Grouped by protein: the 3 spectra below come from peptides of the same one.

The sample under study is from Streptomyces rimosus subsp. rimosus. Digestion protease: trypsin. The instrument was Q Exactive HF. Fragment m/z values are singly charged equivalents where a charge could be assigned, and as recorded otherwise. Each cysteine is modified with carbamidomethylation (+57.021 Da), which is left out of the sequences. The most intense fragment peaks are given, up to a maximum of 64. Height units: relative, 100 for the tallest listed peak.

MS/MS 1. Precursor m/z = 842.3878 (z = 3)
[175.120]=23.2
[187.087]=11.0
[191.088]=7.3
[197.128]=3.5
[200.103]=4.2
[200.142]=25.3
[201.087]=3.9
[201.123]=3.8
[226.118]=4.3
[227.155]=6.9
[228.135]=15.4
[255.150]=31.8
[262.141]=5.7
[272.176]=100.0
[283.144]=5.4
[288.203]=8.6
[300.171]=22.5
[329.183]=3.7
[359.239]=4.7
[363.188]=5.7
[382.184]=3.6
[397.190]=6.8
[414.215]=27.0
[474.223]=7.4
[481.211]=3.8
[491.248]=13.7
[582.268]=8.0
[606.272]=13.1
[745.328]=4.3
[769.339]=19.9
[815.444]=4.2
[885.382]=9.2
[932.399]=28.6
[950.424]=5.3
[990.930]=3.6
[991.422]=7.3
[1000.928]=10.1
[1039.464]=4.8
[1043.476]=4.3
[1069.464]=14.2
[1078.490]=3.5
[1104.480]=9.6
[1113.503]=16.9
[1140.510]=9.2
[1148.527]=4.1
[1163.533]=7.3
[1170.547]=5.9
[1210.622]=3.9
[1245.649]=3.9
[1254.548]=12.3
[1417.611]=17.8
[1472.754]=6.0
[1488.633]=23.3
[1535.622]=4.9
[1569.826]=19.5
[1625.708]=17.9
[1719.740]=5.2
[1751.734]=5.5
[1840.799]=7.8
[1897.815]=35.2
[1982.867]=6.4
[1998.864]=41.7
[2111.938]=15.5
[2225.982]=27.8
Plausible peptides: {"WINLTGASGHAYNAHYYDQTDK": 0.99}
Marked peaks: 272.176 a2, 1998.864 y18, 1897.815 y17, 932.399 y7, 2225.982 y20, 414.215 b3, 200.142 int(IN-28), 1488.633 y12, 300.171 b2, 769.339 y6, 1625.708 y13, 1417.611 y11, 1113.503 y20^2, 2111.938 y19, 228.135 int(IN), 1069.464 y8, 491.248 y4, 606.272 y5, 1254.548 y10, 1104.480 y20-18^2, 1140.510 y9, 885.382 y15^2, 1840.799 y16, 474.223 y4-17, 991.422 y18-17^2, 397.190 b3-17, 262.141 y2, 363.188 y3, 1751.734 y15-18, 329.183 int(NLT), 990.930 y18-18^2

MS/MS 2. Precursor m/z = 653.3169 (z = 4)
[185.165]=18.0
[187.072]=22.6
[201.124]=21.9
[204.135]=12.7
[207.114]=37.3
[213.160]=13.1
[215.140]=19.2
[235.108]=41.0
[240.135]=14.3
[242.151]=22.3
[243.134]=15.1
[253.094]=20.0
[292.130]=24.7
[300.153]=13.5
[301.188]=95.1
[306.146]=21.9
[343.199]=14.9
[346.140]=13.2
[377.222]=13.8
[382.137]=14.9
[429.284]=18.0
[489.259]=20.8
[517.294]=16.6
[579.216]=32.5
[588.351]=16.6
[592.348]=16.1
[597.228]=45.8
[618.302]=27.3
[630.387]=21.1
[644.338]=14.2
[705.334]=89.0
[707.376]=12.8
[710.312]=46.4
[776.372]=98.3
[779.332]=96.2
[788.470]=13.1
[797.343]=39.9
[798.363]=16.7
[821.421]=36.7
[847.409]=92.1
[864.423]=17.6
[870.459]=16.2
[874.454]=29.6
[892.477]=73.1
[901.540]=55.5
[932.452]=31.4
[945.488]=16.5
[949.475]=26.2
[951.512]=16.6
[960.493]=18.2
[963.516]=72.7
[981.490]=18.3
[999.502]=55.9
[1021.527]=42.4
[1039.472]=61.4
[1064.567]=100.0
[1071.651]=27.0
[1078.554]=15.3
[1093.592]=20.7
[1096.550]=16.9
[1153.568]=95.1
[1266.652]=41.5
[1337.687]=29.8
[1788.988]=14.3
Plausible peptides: {"DHEGSALSLEYAALGFQNDYKPGK": 0.99}
Marked peaks: 779.332 b8-18, 1153.568 y10, 301.188 y3, 1039.472 b10, 710.312 b7, 597.228 b6, 1266.652 y11, 797.343 b8, 821.421 y7, 579.216 b6-18, 932.452 y8-17, 1337.687 y12, 949.475 y8, 242.151 int(ALG), 306.146 int(YAA), 253.094 b2, 429.284 y4, 1096.550 y9, 592.348 y5, 382.137 b3, 707.376 y6, 204.135 y2

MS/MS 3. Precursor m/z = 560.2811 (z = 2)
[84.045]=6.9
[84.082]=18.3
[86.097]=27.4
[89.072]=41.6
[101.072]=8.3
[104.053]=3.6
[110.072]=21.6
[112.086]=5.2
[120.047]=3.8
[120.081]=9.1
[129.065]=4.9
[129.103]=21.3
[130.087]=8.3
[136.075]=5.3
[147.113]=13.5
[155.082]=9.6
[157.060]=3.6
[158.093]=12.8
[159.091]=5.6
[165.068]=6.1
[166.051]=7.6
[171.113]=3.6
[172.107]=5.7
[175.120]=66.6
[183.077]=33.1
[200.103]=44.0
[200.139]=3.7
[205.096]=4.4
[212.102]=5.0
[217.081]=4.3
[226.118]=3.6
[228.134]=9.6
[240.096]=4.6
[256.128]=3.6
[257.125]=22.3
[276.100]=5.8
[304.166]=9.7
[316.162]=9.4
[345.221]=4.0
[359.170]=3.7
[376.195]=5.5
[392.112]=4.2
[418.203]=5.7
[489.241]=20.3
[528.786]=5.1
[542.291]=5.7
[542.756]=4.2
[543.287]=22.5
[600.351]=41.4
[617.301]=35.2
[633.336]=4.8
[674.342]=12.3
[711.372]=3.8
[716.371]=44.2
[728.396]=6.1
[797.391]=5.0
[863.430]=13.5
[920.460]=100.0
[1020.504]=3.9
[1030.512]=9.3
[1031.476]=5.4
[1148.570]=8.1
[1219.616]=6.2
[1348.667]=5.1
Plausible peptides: {"AQGFVQAQDR": 0.99}
Marked peaks: 920.460 y8, 175.120 y1, 716.371 y6, 200.103 b2, 617.301 y5, 183.077 b2-17, 257.125 b3, 489.241 y4, 863.430 y7, 158.093 y1-17, 304.166 int(GFV), 228.134 int(VQ), 1030.512 y9-18, 120.081 immonium F, 101.072 immonium Q, 84.045 immonium Q-17, 172.107 a2, 418.203 y3, 112.086 immonium R-17, 240.096 b3-17, 205.096 int(GF), 200.139 int(VQ-28)

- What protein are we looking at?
  Acyl-homoserine lactone acylase QuiP (quiP, A0ABY3Z5H8).

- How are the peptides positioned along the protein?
  AQGFVQAQDR (93-102), DHEGSALSLEYAALGFQNDYKPGK (170-193), WINLTGASGHAYNAHYYDQTDK (904-925).

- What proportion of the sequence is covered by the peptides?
  56 of 953 residues; coverage 6%.